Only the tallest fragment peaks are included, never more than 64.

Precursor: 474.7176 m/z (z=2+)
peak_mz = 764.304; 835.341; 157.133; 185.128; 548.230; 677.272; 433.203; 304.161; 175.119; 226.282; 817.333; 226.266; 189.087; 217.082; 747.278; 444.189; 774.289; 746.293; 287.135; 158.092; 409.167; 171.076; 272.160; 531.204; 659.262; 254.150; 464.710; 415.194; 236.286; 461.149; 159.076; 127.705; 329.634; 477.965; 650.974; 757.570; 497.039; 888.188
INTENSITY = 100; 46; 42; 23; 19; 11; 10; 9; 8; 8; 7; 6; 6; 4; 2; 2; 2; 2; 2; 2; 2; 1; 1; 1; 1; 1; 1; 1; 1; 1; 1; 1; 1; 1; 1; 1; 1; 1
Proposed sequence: LASEDEER
How sure: 0.99
Mass error: +1.1 ppm | Intensity explained: 91% | Bonds covered: 7 of 7 | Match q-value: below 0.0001 | Measured neutral mass: 947.421 Da
Peak labels: 175.119 is y_1, 304.161 is y_2, 433.203 is y_3, 548.230 is y_4, 677.272 is y_5, 764.304 is y_6, 835.341 is y_7, 185.128 is b_2, 272.160 is b_3, 158.092 is y_1-NH3, 287.135 is y_2-NH3, 415.194 is y_3-H2O, 531.204 is y_4-NH3, 659.262 is y_5-H2O, 746.293 is y_6-H2O, 747.278 is y_6-NH3, 817.333 is y_7-H2O, 409.167 is y_7-H2O 2+, 254.150 is b_3-H2O, 157.133 is a_2, 159.076 is int AS, 189.087 is int SE-CO, 217.082 is int SE, 461.149 is int SEDE

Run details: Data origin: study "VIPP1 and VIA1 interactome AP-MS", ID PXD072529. Species in the dataset: Synechocystis sp. PCC 6803 and Chlamydomonas reinhardtii. Experimental condition: extract: co-immunoprecipitation eluate, in-gel trypsin digest. The digestion used trypsin. Fragmentation was carried out by HCD.